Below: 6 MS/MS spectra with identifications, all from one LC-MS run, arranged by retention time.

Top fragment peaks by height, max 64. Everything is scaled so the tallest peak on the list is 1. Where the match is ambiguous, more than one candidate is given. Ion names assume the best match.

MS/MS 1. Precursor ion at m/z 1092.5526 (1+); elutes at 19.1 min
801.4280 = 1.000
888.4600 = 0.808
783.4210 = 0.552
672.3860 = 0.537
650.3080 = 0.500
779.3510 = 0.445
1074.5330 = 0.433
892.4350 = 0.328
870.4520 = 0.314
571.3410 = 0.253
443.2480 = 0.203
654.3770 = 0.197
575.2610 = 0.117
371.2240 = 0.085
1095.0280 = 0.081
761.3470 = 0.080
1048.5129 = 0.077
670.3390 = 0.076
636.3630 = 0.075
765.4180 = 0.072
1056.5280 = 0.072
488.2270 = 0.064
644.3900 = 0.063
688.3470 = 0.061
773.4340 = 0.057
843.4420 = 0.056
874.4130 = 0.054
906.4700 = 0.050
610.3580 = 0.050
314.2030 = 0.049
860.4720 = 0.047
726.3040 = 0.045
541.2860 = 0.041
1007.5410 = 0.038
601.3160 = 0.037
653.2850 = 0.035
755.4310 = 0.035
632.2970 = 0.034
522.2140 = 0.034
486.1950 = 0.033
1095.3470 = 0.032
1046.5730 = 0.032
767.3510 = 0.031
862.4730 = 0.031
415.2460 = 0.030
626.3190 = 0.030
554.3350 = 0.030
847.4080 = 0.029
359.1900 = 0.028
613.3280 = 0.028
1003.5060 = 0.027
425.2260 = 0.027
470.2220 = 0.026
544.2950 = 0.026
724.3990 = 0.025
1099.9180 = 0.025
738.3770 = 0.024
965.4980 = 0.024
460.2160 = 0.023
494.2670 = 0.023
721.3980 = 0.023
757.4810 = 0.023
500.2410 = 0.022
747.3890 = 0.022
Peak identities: {"b3": 314.2030, "internal-EKT": 359.1900, "internal-IEK": 371.2240, "a4": 415.2460, "b4": 443.2480, "internal-EKTE": 488.2270, "y4": 522.2140, "b5": 571.3410, "y5-18": 632.2970, "a6": 644.3900, "y5": 650.3080, "b6-18": 654.3770, "b6": 672.3860, "y6-18": 761.3470, "a7": 773.4340, "y6": 779.3510, "b7-18": 783.4210, "b7": 801.4280, "a8": 860.4720, "b8-18": 870.4520, "b8": 888.4600, "y7": 892.4350, "p-18": 1074.5330}
Sequence: TVIEKTESW (prob. 99%)
Calculated mass: 1091.5499 Da
Intensity explained: 78%
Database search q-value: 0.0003

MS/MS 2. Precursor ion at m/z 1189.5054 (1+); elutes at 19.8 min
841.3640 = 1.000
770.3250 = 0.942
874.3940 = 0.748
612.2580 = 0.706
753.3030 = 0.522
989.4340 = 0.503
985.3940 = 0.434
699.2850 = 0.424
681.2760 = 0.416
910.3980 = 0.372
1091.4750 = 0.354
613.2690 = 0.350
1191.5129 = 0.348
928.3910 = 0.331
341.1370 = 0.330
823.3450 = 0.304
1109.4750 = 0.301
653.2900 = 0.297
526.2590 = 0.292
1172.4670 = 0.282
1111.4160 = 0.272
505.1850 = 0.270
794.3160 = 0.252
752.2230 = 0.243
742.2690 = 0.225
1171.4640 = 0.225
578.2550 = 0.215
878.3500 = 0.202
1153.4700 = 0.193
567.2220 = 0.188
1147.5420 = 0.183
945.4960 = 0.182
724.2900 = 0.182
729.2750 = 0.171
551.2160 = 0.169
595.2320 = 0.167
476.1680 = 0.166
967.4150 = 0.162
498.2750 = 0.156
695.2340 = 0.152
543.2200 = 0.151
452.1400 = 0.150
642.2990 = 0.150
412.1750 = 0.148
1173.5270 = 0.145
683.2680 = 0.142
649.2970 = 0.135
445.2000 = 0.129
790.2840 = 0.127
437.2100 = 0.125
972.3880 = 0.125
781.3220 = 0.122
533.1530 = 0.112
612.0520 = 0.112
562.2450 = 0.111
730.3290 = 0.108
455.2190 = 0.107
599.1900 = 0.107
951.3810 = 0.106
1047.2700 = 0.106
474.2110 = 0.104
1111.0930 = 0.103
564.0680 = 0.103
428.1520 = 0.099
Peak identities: {"internal-DPQ": 341.1370, "internal-DPQA": 412.1750, "internal-PQASA": 455.2190, "internal-PQASAA": 526.2590, "y6": 578.2550, "b6-17": 595.2320, "b6": 612.2580, "b6 M+1": 613.2690, "y7": 649.2970, "b7-18": 681.2760, "b7": 699.2850, "b8-17": 753.3030, "b8": 770.3250, "b9-18": 823.3450, "b9": 841.3640, "y9": 874.3940, "b10-18": 910.3980, "b10": 928.3910, "b11-18": 967.4150, "y10-17": 972.3880, "b11": 985.3940, "y10": 989.4340, "p-18": 1171.4640, "p-17": 1172.4670}
Sequence: AEDPQASAASGW (prob. 99%)
Calculated mass: 1188.5047 Da
Intensity explained: 57%
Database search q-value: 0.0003

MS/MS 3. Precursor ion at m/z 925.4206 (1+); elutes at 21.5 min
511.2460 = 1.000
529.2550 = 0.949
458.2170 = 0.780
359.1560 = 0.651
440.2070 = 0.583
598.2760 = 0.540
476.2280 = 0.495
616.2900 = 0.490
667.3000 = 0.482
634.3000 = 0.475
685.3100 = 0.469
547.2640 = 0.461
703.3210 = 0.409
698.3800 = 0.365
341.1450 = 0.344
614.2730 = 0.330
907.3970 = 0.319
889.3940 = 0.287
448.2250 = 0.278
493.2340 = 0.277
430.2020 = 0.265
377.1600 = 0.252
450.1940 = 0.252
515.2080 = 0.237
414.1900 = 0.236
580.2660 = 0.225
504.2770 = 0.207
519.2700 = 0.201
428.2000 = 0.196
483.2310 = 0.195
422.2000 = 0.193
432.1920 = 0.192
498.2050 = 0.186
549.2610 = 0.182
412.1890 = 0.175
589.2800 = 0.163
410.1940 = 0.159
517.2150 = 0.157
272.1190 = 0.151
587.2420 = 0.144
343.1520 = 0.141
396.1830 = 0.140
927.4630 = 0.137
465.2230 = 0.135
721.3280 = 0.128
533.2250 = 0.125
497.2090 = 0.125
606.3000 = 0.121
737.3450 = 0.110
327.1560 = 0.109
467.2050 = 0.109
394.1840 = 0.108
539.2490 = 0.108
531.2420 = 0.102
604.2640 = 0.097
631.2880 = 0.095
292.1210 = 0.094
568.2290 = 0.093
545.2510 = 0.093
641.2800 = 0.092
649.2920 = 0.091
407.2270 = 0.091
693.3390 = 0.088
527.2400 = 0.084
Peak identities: {"y2": 292.1210, "b4-18": 359.1560, "b4": 377.1600, "y4-18": 432.1920, "y4": 450.1940, "b5-18": 458.2170, "b5": 476.2280, "a6": 519.2700, "b6-18": 529.2550, "y5-18": 531.2420, "b6": 547.2640, "y5": 549.2610, "a7": 606.3000, "b7-18": 616.2900, "b7": 634.3000, "a8": 693.3390, "b8-18": 703.3210, "b8": 721.3280, "y7": 737.3450, "p-18": 907.3970}
Sequence: STTSVASSW (prob. 99%)
Calculated mass: 924.4189 Da
Intensity explained: 41%
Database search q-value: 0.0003

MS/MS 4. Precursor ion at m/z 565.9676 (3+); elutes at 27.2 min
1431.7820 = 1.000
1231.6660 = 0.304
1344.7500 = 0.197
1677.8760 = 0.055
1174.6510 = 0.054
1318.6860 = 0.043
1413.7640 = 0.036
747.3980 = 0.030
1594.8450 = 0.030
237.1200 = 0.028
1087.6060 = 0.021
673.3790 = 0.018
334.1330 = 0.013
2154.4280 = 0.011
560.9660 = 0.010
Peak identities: {"a2": 237.1200, "y7": 747.3980, "y10": 1087.6060, "y11": 1174.6510, "y12": 1231.6660, "y13": 1344.7500, "y14-18": 1413.7640, "y14": 1431.7820, "y15": 1594.8450}
Sequence: TYSLGSALRPSTSRSL (prob. 90%)
Calculated mass: 1694.8951 Da
Intensity explained: 92%
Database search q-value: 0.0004

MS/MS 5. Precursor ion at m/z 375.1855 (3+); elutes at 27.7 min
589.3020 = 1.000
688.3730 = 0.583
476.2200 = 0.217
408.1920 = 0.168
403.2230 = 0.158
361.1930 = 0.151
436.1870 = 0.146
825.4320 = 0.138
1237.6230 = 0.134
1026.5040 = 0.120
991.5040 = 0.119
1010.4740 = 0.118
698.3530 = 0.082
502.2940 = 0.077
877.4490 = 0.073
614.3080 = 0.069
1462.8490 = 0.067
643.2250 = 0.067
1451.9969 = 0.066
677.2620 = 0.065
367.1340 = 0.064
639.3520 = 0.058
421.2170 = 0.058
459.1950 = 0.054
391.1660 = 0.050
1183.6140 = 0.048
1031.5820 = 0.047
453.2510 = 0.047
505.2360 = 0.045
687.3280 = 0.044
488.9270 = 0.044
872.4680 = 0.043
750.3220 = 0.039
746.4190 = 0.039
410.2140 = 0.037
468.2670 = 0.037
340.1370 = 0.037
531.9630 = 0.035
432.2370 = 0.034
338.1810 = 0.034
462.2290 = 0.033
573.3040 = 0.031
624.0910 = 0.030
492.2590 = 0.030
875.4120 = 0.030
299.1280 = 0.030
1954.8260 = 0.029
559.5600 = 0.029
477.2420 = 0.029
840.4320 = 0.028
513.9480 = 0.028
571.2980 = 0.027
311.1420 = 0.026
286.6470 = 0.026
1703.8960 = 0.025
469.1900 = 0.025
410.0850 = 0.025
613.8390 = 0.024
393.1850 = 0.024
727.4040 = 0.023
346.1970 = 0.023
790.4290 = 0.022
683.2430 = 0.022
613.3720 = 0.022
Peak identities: {"y4-17^2": 286.6470, "b3": 299.1280, "y2": 361.1930, "a4": 408.1920, "b4": 436.1870, "y3-17": 459.1950, "y3": 476.2200, "y8-17^2": 505.2360, "y4-18": 571.2980, "y4": 589.3020, "y5": 688.3730, "y6": 825.4320, "y8": 1026.5040}
Sequence: PSNHVIDRW (prob. 90%)
Calculated mass: 1122.5570 Da
Intensity explained: 52%
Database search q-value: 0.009

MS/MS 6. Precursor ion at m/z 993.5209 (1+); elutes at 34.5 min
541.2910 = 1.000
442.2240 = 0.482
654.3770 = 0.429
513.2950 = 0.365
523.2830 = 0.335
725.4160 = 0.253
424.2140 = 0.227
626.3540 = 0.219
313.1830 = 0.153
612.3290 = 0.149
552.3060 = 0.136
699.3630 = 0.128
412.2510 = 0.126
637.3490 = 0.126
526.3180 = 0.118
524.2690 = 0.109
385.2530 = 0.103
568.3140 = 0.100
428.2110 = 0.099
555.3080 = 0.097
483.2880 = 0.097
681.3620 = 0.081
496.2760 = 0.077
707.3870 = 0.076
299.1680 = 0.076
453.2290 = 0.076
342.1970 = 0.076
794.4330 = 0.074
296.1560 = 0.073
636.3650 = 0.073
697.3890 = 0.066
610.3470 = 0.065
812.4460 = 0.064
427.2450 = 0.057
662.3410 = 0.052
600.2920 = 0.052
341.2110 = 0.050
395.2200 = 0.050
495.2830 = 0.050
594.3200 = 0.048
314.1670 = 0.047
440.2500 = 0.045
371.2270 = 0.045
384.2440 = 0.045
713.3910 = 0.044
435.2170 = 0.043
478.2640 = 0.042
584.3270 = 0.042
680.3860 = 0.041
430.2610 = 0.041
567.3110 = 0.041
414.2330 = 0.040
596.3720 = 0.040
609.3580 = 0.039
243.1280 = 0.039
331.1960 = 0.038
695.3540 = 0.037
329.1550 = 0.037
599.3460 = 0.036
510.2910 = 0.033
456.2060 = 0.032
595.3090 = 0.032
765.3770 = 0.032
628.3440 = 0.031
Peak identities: {"b2": 243.1280, "internal-AQV": 299.1680, "internal-IAQ": 313.1830, "b3": 314.1670, "internal-QVI": 341.2110, "internal-VIAS": 371.2270, "internal-IAQV": 412.2510, "a4": 414.2330, "b4-18": 424.2140, "y4-18": 435.2170, "b4": 442.2240, "y4": 453.2290, "a5": 513.2950, "b5-18": 523.2830, "b5-17": 524.2690, "b5": 541.2910, "y5": 552.3060, "b6-18": 636.3650, "b6-17": 637.3490, "b6": 654.3770, "y6-18": 662.3410, "b7-18": 707.3870, "b7": 725.4160, "b8-18": 794.4330, "b8": 812.4460}
Sequence: EIAQVIASY (prob. 99%)
Calculated mass: 992.5179 Da
Intensity explained: 64%
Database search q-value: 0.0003

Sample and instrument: The origin of the sample is Homo sapiens. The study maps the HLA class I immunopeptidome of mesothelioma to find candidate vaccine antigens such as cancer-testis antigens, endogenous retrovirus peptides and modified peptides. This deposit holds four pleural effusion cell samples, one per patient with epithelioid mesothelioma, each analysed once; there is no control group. Sample details: material: pleural effusion cells; clinical group: epithelioid malignant pleural mesothelioma; extract: HLA class I peptides (W6/32 immunoprecipitation). Measurement was carried out with no protease digestion. The instrument in this experiment was Bruker Daltonics timsTOF series.